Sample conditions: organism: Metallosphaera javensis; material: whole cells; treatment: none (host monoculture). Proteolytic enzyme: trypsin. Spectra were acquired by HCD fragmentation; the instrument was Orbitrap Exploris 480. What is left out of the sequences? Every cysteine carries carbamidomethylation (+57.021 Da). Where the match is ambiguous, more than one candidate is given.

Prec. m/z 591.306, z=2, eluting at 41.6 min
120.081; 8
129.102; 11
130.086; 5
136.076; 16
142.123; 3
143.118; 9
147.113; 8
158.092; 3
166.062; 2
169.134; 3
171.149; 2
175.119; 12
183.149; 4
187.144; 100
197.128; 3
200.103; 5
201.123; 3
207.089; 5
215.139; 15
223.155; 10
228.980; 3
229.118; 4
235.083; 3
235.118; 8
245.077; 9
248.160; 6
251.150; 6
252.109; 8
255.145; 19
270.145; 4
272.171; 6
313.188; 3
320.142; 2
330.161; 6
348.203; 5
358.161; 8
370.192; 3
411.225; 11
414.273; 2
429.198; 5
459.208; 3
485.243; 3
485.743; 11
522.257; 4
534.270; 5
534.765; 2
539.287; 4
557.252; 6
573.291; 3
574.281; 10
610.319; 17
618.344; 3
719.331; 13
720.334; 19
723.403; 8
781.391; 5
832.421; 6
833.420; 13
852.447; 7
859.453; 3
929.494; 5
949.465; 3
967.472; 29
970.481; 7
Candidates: {"TLDEIAQYTK": "confident"}
Molecular formula: C52H84N12O19
Backbone bonds with an ion: 8 of 9
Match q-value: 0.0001
Order not fixed by the main ion series: T1-L2
Ion assignments:
- 129.102: y(1)-H2O
- 130.086: y(1)-NH3
- 136.076: imm Y
- 147.113: y(1)
- 187.144: a(2)
- 197.128: b(2)-H2O
- 200.103: internal AQ
- 201.123: internal LD-CO
- 215.139: b(2)
- 229.118: internal LD
- 245.077: internal DE
- 248.160: y(2)
- 313.188: internal IAQ
- 358.161: internal LDE
- 411.225: y(3)
- 429.198: internal DEIA
- 459.208: b(4)
- 522.257: y(4)-NH3
- 539.287: y(4)
- 610.319: y(5)
- 723.403: y(6)
- 852.447: y(7)
- 949.465: y(8)-H2O
- 967.472: y(8)